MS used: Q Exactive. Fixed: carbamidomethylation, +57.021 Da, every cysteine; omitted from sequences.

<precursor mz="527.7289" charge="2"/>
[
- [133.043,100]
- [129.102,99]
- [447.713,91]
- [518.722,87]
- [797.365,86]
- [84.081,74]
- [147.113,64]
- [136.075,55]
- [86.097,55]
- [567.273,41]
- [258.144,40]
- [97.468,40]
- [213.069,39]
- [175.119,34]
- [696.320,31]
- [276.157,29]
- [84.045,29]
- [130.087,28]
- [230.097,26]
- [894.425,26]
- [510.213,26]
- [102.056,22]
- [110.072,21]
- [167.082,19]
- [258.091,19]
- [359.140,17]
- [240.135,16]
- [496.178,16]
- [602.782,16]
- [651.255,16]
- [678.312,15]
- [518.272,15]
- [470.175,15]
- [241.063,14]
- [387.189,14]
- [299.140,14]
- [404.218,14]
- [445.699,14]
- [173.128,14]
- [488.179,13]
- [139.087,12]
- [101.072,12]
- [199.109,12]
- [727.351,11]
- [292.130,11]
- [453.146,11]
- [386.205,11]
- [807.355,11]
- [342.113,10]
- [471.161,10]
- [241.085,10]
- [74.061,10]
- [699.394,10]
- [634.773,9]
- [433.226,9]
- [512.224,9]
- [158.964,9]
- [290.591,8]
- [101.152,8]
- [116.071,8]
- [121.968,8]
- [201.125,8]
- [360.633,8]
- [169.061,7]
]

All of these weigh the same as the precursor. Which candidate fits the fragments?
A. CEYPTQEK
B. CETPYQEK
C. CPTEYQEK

The answer is C. The b and y ions that match come to 7 for A, 8 for B and 12 for C.

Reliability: 99%
Marked peaks:
* 74.061 = imm(T)
* 84.045 = imm(E-H2O)
* 84.081 = imm(K-NH3)
* 101.072 = imm(Q)
* 102.056 = imm(E)
* 129.102 = y1-H2O
* 130.087 = y1-NH3
* 133.043 = a1
* 136.075 = imm(Y)
* 147.113 = y1
* 199.109 = internal-PT
* 230.097 = a2
* 258.091 = b2
* 258.144 = y2-H2O
* 276.157 = y2
* 292.130 = internal-YQ
* 359.140 = b3
* 386.205 = y3-H2O
* 387.189 = y3-NH3
* 404.218 = y3
* 447.713 = y7²⁺
* 470.175 = b4-H2O
* 488.179 = b4
* 518.722 = parent-H2O²⁺
* 567.273 = y4
* 651.255 = b5
* 678.312 = y5-H2O
* 696.320 = y5
* 797.365 = y6
* 894.425 = y7